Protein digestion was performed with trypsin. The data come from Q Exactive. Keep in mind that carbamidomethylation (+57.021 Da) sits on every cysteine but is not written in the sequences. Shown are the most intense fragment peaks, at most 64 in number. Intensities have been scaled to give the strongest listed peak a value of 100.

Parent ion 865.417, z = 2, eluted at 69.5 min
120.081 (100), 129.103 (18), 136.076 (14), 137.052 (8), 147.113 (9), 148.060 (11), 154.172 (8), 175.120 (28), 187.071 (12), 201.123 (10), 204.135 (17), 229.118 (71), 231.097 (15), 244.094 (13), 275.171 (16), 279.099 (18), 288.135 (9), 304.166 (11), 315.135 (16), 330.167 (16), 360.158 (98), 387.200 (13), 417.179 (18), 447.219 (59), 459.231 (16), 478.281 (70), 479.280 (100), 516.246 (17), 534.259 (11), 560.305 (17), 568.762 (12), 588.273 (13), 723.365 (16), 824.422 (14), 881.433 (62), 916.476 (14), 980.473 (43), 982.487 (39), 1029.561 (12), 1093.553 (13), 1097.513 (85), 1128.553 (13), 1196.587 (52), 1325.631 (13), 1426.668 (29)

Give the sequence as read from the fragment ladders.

The uncharged mass of the precursor at m/z 865.417 (2+) is 1728.819 Da.

From a start of water plus a proton (19.018), the y ions read from the C-terminal end:
y1 147.113: +128.095 = K
y2 204.135: +57.022 = G
y3 275.171: +71.036 = A
y5 447.219: +172.048 = a mass that would fit D + G
y6 560.305: +113.086 = L/I
y7 723.365: +163.060 = Y
y8 824.422: +101.057 = T
y9 881.433: +57.011 = G
y10 982.487: +101.054 = T
y11 1097.513: +115.026 = D
y12 1196.587: +99.074 = V
y13 1325.631: +129.044 = E
y14 1426.668: +101.037 = T
From the final y ion to the whole peptide (MH+): 303.16 = a mass that would fit F + R

Stepping through the b ions from the N-terminus, beginning from a proton (1.007):
b? 304.166: +303.159 = a mass that would fit F + R
b? 534.259: +230.093 = a mass that would fit E + T, or M + V

These singly charged ions give only part of the sequence: <gap 303.159>TEVDTGTYL<gap 172.048>AGK. L stands for leucine or isoleucine, which have the same mass.

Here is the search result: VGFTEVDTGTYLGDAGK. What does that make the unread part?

- VGF: calculated 303.158, observed 303.159
- GD: calculated 172.048, observed 172.048
Total: 1728.821 Da calculated, 1728.819 Da from the precursor.

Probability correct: 99%
Fragment ions: 120.081 = F immonium, 129.103 = a2, 136.076 = Y immonium, 147.113 = y1, 187.071 = int. DA, 201.123 = int. EV-CO, 204.135 = y2, 229.118 = int. EV, 231.097 = int. TE, 244.094 = int. GDA, 275.171 = y3, 304.166 = b3, 330.167 = int. TEV, 387.200 = b4-H2O, 447.219 = y5, 516.246 = b5-H2O, 534.259 = b5, 560.305 = y6, 723.365 = y7, 824.422 = y8, 881.433 = y9, 982.487 = y10, 1097.513 = y11, 1196.587 = y12, 1325.631 = y13, 1426.668 = y14